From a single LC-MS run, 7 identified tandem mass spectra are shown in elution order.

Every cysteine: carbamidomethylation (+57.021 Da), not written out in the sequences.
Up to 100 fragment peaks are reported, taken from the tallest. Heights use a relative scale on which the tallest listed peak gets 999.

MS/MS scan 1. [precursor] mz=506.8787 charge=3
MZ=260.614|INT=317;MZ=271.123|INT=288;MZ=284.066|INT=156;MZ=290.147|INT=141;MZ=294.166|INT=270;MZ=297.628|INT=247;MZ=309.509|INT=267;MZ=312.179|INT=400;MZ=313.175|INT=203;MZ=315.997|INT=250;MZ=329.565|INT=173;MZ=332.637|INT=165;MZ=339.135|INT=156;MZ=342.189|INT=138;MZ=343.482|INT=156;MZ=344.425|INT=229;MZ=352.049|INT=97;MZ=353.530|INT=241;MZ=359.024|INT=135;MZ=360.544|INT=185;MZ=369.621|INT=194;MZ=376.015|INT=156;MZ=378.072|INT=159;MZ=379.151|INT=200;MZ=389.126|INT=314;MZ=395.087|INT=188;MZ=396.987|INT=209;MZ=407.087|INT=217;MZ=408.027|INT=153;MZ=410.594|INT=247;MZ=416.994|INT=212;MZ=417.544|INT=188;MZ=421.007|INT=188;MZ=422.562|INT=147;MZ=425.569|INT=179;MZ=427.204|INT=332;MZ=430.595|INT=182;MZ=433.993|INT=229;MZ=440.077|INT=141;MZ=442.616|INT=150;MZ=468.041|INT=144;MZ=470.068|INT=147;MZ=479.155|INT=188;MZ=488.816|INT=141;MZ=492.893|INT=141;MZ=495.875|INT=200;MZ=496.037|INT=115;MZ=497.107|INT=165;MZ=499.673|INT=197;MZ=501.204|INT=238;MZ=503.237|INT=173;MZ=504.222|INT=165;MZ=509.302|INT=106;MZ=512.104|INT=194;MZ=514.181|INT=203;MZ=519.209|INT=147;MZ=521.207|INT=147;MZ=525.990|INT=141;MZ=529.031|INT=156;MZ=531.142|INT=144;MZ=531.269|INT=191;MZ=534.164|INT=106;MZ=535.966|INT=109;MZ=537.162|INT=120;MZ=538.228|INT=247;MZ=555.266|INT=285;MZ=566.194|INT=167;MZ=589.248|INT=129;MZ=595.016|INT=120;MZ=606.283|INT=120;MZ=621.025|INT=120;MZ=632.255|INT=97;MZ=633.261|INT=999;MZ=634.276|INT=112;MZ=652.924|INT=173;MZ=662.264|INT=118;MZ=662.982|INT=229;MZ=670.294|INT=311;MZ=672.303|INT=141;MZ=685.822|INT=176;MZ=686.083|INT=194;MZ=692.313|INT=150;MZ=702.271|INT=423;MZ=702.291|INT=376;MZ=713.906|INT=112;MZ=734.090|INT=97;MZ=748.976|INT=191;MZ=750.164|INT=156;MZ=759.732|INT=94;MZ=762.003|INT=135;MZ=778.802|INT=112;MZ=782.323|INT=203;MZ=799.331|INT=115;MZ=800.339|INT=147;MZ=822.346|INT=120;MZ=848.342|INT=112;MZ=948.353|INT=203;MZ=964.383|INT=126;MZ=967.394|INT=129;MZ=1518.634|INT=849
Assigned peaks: b2-NH3+ = 271.123, y2-H2O+ = 294.166, y2+ = 312.179, y3+ = 427.204, parent-NH3+++ = 501.204, b4+ = 504.222, y4-NH3+ = 538.228, y4+ = 555.266, b5+ = 633.261, y5+ = 670.294, b6-H2O+ = 702.291, y6+ = 799.331, b8+ = 964.383, parent+ = 1518.634
Top candidate: MRTDESEDQDHR
How sure: very strong
Competing matches: none in contention
Observed mass: 1517.614 Da

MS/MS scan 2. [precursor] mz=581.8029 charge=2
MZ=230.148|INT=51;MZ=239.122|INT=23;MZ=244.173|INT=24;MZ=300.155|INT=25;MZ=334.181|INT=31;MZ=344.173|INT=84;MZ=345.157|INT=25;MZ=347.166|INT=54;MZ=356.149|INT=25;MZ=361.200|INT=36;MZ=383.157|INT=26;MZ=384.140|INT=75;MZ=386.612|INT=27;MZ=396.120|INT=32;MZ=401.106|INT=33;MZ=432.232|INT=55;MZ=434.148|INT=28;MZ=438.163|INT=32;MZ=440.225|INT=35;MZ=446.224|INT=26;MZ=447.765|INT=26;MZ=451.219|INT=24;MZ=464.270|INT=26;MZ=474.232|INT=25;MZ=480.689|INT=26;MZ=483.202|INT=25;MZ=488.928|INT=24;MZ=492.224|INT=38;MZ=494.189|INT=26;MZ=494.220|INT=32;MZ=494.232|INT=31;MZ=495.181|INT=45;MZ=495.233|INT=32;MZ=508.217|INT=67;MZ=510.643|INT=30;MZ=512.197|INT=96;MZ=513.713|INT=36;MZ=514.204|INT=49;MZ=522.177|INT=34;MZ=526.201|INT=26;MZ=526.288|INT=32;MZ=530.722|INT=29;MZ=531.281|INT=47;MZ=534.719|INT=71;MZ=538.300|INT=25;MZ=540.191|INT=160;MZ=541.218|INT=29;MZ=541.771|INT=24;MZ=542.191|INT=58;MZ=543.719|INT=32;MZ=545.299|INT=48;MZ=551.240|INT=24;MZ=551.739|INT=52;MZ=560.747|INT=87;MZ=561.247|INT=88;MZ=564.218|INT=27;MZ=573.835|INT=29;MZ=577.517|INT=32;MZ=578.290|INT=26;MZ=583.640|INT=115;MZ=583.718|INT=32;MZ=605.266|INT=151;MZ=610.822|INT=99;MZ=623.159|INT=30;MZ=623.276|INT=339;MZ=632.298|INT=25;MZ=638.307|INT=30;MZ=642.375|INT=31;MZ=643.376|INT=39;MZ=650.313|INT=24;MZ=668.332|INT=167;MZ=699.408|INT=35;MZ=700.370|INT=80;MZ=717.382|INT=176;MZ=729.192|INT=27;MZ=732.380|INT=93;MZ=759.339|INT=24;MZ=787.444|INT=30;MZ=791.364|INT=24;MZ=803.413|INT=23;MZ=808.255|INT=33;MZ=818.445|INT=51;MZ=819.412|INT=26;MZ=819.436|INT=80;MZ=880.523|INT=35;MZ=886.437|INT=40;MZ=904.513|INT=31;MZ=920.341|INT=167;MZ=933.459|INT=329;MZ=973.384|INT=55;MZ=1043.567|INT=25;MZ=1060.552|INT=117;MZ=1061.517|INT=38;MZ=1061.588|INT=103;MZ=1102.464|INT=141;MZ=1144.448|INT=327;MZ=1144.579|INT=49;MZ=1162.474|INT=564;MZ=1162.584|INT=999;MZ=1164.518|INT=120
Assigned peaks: b2+ = 230.148, y2-NH3+ = 344.173, y2+ = 361.200, b4+ = 446.224, y8++ = 531.281, b5+ = 632.298, y5-NH3+ = 700.370, y5+ = 717.382, y6+ = 818.445, y7+ = 933.459
Top candidate: TKDTWGLWR
How sure: strong
Competing matches: none in contention
Observed mass: 1161.591 Da

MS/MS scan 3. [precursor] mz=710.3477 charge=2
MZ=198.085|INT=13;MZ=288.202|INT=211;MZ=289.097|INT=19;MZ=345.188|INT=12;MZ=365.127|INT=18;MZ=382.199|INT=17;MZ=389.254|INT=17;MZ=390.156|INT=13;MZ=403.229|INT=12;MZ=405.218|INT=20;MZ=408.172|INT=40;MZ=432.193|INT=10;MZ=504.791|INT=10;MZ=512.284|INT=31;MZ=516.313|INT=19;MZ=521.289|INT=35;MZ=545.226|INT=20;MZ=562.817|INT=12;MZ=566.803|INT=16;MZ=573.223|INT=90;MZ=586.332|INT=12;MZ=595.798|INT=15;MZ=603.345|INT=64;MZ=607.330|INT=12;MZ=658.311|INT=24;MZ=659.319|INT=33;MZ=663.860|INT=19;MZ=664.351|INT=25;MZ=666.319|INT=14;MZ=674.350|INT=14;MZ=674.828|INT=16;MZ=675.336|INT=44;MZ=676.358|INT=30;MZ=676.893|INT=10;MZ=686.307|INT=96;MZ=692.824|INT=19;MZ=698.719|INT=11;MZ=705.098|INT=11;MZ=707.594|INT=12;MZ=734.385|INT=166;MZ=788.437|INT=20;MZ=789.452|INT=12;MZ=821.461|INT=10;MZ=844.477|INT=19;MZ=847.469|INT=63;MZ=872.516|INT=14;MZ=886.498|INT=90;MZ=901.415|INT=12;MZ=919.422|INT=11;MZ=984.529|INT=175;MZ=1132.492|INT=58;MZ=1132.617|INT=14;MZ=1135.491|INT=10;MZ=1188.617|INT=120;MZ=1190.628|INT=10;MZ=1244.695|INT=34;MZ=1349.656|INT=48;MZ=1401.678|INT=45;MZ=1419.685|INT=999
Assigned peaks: y2+ = 288.202, b3+ = 289.097, internal CGF = 365.127, y3+ = 403.229, y4+ = 516.313, a5+ = 545.226, b5+ = 573.223, y5+ = 603.345, a6+ = 658.311, y11-NH3++ = 666.319, y11++ = 674.828, b6+ = 686.307, y6+ = 734.385, y7+ = 847.469, y8+ = 984.529, b10+ = 1132.492, y10+ = 1188.617, parent+ = 1419.685
Top candidate: ACGFHLMSLDLR
How sure: very strong
Competing matches: none in contention
Observed mass: 1418.681 Da

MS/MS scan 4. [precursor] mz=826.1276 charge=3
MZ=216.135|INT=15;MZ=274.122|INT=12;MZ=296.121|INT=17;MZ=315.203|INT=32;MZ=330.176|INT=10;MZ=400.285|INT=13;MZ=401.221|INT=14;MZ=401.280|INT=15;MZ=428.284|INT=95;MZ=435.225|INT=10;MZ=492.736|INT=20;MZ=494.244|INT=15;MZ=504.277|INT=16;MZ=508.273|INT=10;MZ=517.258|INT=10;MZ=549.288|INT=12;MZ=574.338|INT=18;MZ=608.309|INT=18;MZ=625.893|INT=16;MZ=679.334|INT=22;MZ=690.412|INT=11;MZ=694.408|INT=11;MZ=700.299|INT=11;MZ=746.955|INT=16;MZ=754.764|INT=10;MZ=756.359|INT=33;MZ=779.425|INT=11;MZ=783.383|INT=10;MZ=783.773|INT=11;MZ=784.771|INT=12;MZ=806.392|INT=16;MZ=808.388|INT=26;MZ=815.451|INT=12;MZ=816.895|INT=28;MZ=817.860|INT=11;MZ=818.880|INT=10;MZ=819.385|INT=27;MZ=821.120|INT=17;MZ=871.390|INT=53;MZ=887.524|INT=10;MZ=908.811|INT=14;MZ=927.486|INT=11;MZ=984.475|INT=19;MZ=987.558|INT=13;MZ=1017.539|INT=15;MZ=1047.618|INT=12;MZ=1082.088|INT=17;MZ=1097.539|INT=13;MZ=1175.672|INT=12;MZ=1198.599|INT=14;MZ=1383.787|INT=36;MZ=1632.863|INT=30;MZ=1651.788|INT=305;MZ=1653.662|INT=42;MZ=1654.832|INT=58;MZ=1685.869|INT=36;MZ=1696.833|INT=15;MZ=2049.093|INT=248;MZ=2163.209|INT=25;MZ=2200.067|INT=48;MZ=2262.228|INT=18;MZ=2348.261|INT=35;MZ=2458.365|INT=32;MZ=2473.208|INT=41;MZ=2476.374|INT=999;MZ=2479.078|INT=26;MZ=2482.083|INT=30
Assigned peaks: b2+ = 216.135, b3+ = 315.203, b4+ = 428.284, y8++ = 492.736, y4+ = 504.277, y9++ = 549.288, b11-H2O++ = 574.338, b13++ = 690.412, b14++ = 746.955, y6+ = 756.359, y7+ = 871.390, y8+ = 984.475, y9+ = 1097.539, y10+ = 1198.599, y18+ = 2049.093, y21+ = 2348.261, parent+ = 2476.374
Top candidate: KSVIPVKDQLGLTLLDHDETVR
How sure: strong
Competing matches: none in contention
Observed mass: 2475.361 Da

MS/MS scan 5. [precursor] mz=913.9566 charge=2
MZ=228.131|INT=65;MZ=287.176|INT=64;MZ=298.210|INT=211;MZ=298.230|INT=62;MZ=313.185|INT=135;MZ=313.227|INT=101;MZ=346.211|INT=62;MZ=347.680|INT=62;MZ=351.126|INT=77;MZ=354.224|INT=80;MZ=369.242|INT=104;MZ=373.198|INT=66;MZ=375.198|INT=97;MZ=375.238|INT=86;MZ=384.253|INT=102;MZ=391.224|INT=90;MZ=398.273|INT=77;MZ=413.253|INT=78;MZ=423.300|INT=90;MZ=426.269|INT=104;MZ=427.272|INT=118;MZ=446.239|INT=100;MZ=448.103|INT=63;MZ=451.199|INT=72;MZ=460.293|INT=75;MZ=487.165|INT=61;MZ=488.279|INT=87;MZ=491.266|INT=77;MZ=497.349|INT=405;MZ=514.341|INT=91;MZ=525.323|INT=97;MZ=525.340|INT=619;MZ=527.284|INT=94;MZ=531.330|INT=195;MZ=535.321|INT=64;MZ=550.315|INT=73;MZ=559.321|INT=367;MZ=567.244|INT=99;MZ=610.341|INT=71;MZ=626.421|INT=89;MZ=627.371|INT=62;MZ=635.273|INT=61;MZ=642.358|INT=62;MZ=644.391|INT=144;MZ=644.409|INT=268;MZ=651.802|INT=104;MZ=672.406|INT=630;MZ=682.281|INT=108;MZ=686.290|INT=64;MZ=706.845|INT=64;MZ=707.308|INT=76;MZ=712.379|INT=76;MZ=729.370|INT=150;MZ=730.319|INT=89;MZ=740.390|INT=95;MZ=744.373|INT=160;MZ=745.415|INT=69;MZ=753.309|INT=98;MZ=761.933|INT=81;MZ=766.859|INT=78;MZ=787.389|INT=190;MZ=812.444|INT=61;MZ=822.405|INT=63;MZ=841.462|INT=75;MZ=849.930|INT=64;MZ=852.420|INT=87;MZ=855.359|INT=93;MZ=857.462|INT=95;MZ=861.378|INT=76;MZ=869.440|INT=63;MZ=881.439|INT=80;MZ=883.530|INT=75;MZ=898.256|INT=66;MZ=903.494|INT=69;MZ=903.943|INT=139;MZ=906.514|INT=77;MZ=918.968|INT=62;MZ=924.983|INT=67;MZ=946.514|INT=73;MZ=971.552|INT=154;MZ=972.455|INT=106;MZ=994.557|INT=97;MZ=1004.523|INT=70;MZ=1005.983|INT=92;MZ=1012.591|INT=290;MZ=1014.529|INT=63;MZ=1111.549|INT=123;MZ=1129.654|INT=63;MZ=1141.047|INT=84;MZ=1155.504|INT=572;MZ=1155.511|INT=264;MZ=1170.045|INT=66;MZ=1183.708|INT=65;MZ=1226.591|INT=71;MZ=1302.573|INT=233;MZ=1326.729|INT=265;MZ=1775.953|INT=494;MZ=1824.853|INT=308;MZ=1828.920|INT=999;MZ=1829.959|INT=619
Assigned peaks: b3+ = 298.210, a5+ = 398.273, b5+ = 426.269, b6+ = 525.340, y4+ = 567.244, a7+ = 644.409, y11++ = 651.802, b7+ = 672.406, y5+ = 682.281, y6+ = 753.309, y16-H2O++ = 869.440, y10+ = 1155.504, y11+ = 1302.573
Top candidate: ALIAGVFPSAFADYNDR
How sure: strong
Competing matches: none in contention
Observed mass: 1825.899 Da

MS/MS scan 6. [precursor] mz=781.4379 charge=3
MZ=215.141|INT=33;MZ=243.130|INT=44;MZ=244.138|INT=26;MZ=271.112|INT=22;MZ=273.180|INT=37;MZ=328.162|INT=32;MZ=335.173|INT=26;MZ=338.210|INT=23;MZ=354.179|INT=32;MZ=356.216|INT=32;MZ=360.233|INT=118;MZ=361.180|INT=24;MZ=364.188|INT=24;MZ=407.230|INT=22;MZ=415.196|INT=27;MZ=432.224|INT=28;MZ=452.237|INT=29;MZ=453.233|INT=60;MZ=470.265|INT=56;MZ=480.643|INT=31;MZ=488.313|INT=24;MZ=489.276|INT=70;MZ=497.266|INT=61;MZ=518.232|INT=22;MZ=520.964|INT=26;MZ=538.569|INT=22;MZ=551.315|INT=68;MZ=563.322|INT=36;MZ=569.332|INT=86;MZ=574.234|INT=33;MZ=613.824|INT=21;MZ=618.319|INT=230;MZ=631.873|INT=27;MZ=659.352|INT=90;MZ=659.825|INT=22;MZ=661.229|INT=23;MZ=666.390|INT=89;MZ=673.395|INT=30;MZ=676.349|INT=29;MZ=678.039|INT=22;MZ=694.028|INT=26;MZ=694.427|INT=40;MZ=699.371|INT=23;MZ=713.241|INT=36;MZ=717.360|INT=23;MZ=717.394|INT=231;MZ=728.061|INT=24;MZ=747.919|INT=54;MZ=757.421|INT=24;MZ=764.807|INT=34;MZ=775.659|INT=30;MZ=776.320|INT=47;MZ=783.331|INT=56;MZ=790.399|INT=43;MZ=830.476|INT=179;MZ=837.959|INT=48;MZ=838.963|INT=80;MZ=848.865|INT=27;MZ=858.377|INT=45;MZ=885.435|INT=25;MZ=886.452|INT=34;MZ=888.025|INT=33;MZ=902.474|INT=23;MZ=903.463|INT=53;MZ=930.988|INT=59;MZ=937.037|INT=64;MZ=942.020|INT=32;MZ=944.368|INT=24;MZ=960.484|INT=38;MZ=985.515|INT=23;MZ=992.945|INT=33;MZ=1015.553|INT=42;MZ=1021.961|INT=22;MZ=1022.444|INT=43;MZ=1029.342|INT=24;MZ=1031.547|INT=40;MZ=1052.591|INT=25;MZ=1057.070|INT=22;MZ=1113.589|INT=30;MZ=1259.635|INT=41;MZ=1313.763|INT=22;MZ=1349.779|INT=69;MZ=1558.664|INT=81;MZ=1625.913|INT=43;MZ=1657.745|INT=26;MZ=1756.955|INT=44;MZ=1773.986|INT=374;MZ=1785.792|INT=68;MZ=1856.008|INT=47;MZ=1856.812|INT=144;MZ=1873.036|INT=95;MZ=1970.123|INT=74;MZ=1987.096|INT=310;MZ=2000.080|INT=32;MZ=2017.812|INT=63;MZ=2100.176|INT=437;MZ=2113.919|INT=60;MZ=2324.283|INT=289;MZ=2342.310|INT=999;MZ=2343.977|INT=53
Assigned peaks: a2+ = 215.141, b2+ = 243.130, b3-H2O+ = 338.210, b3+ = 356.216, y3+ = 360.233, internal LSY = 364.188, y7-NH3++ = 407.230, b4-NH3+ = 453.233, b4+ = 470.265, y4+ = 489.276, y8++ = 497.266, b5-H2O+ = 551.315, b5+ = 569.332, y5+ = 618.319, b11++ = 631.873, b12-H2O++ = 666.390, y6-H2O+ = 699.371, y6+ = 717.394, b13-H2O++ = 747.919, y7+ = 830.476, y14++ = 837.959, y16++ = 937.037, b12+ = 1349.779, b14+ = 1625.913, y15-NH3+ = 1756.955, y15+ = 1773.986, y16-NH3+ = 1856.008, y16+ = 1873.036, y17+ = 1987.096, y18+ = 2100.176, parent+ = 2342.310
Top candidate: ELLNVVDRPILSYIVEEGRK
How sure: very strong
Competing matches: none in contention
Observed mass: 2341.292 Da

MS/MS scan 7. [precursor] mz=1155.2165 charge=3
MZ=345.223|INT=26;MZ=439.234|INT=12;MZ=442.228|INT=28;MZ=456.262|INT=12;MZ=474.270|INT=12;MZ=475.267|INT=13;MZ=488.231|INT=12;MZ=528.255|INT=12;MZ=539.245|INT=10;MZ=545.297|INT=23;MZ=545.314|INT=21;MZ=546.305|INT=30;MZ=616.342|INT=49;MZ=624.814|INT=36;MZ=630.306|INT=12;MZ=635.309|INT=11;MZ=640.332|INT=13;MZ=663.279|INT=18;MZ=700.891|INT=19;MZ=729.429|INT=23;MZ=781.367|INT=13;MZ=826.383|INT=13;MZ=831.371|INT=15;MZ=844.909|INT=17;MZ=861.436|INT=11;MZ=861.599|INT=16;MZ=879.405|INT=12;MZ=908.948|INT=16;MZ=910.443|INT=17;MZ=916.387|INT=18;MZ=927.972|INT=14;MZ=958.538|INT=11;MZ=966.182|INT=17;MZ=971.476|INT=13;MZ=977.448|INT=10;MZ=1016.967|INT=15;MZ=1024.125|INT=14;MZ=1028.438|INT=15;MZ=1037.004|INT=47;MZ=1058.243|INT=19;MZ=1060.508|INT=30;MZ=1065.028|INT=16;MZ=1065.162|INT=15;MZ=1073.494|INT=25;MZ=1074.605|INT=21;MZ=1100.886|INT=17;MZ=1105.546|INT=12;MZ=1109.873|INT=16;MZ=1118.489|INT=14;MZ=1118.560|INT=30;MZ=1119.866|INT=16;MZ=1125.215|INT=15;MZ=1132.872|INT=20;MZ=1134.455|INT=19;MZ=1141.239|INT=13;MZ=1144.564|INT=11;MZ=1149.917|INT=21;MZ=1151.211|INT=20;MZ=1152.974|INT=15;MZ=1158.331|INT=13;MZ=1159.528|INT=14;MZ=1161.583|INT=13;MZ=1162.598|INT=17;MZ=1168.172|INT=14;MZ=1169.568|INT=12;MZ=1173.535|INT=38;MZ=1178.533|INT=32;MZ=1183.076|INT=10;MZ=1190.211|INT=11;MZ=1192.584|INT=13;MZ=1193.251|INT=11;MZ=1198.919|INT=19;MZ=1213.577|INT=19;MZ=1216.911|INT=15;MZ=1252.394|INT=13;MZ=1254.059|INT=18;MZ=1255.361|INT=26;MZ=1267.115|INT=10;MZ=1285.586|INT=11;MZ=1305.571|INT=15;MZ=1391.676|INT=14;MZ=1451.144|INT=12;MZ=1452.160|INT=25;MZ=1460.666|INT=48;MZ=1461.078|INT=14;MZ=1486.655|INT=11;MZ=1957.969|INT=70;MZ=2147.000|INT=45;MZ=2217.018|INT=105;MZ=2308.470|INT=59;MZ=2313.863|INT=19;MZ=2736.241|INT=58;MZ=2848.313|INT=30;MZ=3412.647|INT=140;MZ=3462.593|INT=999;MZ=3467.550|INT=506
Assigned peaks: y3+ = 345.223, y4-H2O+ = 456.262, y4+ = 474.270, y5+ = 545.297, y6+ = 616.342, y7+ = 729.429, y15++ = 844.909, b16-H2O++ = 879.405, y9+ = 958.538, b18++ = 1016.967, y19++ = 1037.004, b19++ = 1073.494, y10+ = 1118.560, b21++ = 1173.535, b10+ = 1178.533, b26-H2O++ = 1451.144, b27-H2O++ = 1486.655, y18+ = 1957.969, b20+ = 2217.018, b25+ = 2848.313
Top candidate: GTLFFCDTHVNVDPTAEQIAECTQLAAEAVR
How sure: strong
Competing matches: none in contention
Observed mass: 3462.628 Da

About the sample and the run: Sample source (organism): Caulobacter vibrioides NA1000. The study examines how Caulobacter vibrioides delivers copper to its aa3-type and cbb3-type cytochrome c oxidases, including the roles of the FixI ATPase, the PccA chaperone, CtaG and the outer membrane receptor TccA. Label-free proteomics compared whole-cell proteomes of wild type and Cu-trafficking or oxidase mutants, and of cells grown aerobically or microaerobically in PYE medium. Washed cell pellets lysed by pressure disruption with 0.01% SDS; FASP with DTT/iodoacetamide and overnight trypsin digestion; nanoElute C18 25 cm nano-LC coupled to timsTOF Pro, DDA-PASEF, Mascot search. Sample conditions: strain: NA1000; material: whole cells. Digest: trypsin. The instrument in this experiment was timsTOF Pro.